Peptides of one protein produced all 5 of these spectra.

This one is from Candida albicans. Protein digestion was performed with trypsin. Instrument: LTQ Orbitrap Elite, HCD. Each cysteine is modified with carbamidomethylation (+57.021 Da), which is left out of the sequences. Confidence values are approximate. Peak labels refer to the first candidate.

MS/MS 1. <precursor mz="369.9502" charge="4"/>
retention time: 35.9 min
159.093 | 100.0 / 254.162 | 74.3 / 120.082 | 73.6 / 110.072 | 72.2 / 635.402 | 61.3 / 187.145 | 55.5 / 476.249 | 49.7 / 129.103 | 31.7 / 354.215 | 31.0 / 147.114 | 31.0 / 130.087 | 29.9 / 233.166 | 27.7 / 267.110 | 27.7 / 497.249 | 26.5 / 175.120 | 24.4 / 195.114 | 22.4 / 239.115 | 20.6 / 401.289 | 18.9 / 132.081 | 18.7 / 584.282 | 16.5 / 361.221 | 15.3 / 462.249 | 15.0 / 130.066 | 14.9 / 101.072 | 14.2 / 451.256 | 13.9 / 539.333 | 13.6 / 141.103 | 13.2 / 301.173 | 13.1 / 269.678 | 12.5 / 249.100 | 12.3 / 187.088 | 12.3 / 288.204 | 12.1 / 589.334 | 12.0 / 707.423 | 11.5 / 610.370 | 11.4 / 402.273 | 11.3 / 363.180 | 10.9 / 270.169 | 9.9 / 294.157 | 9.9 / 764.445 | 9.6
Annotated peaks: 159.093: imm. W, 254.162: b2, 110.072: imm. H, 129.103: y1-H2O, 354.215: y7^2+, 147.114: y1, 130.087: y1-NH3, 497.249: b4, 584.282: b5, 462.249: int. PAHGV, 101.072: imm. Q, 539.333: y5, 707.423: y7, 610.370: y6, 402.273: y4, 363.180: int. PAHG, 270.169: y5^2+, 294.157: int. HGV
ID: RPQDSWPAHGVVK
Certainty: high

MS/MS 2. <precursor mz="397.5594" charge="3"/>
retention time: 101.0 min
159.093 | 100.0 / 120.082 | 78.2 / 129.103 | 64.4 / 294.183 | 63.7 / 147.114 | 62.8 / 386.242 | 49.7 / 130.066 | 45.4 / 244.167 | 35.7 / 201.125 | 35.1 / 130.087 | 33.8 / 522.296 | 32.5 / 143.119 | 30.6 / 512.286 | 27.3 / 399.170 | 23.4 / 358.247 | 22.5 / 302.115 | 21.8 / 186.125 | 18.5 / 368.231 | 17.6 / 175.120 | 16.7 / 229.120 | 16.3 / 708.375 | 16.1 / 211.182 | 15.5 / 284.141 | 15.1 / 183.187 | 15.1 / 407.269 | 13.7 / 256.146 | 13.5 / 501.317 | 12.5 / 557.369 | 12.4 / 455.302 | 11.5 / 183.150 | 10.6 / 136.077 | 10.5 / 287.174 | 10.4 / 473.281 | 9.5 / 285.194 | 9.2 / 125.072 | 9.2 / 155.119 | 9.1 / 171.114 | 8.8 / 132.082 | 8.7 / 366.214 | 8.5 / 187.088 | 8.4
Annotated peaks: 159.093: imm. W, 120.082: imm. F, 129.103: y1-H2O, 294.183: y2, 147.114: y1, 386.242: b4, 201.125: int. TV, 130.087: y1-NH3, 522.296: y4, 399.170: int. PWD, 358.247: a4, 302.115: int. WD, 186.125: b2, 368.231: b4-H2O, 229.120: int. DI, 708.375: y5, 284.141: int. PW, 407.269: y3, 256.146: int. PW-CO, 287.174: b3
ID: KGTVPWDIFK
Certainty: high

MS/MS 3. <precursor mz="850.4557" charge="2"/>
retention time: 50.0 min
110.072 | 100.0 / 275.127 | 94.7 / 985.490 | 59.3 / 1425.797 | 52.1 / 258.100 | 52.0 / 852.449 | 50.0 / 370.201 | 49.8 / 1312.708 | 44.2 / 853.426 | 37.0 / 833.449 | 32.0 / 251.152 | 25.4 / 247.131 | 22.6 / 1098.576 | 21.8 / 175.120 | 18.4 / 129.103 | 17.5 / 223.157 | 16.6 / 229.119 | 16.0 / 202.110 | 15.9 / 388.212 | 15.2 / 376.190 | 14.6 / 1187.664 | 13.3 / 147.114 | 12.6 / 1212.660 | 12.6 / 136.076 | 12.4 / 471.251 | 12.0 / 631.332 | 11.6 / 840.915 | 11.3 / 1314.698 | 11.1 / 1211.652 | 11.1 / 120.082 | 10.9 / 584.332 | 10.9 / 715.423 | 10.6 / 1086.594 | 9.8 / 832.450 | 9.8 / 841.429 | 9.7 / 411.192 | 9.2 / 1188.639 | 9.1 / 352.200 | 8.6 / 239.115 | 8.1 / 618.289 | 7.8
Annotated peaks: 110.072: imm. H, 275.127: b2, 985.490: y8, 1425.797: y12, 370.201: b3-H2O, 1312.708: y11, 251.152: int. HL, 247.131: a2, 1098.576: y9, 175.120: y1, 223.157: int. HL-CO, 388.212: b3, 1212.660: y10 13C, 471.251: b4-H2O, 631.332: y5, 1211.652: y10, 120.082: imm. F, 584.332: b5-H2O, 715.423: b6, 352.200: int. HLT, 239.115: int. HT
ID: HHLTIIPQEAHTFR
Certainty: high

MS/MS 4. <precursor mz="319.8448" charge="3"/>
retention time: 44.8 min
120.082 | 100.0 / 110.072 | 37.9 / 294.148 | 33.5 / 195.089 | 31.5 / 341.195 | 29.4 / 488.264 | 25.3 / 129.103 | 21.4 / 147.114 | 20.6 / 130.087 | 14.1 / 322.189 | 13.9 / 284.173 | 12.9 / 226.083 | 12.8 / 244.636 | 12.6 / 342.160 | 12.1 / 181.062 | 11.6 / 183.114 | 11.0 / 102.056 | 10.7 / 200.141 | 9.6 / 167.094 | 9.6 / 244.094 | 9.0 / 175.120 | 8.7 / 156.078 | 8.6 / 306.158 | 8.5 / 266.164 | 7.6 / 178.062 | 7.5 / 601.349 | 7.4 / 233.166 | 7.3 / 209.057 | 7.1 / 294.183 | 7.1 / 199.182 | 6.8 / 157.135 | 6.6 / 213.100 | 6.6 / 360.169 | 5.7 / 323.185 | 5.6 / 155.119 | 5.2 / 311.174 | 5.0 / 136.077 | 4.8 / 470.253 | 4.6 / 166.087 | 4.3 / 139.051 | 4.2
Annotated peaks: 120.082: imm. F, 110.072: imm. H, 195.089: int. GH, 341.195: y3, 488.264: y4, 129.103: y1-H2O, 147.114: y1, 130.087: y1-NH3, 284.173: y2, 226.083: b2-H2O, 244.636: y4^2+, 342.160: int. FGH, 102.056: a1, 167.094: int. GH-CO, 244.094: b2, 266.164: y2-H2O, 601.349: y5, 323.185: y3-H2O, 470.253: y4-H2O
ID: ENILFGHK
Certainty: high

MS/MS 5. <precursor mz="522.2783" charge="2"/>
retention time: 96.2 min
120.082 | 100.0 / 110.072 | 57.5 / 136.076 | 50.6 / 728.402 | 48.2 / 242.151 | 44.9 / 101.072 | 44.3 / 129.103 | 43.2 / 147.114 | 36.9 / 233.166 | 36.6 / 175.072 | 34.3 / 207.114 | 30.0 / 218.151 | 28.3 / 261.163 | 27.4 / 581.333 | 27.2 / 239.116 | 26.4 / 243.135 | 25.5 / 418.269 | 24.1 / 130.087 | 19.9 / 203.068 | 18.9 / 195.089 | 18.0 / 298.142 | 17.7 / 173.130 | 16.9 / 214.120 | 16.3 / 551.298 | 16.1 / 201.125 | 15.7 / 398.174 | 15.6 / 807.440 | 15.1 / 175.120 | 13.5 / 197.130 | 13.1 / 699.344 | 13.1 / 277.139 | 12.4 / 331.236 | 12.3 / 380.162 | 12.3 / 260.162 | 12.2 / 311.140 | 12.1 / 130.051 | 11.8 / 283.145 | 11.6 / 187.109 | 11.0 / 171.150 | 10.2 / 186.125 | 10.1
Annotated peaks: 120.082: imm. F, 136.076: imm. Y, 728.402: y6, 129.103: y1-H2O, 147.114: y1, 233.166: int. IF-CO, 175.072: a2, 218.151: y2, 261.163: int. IF, 581.333: y5, 418.269: y4, 130.087: y1-NH3, 203.068: b2, 298.142: b3-H2O, 201.125: y2-NH3, 398.174: int. FYS, 331.236: y3, 380.162: int. FYS-H2O, 311.140: int. FY, 283.145: int. FY-CO
ID: DSIFYSLAK
Certainty: high

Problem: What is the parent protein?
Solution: Multiple drug resistance-associated protein-like transporter 1 (MLT1, Q5A762).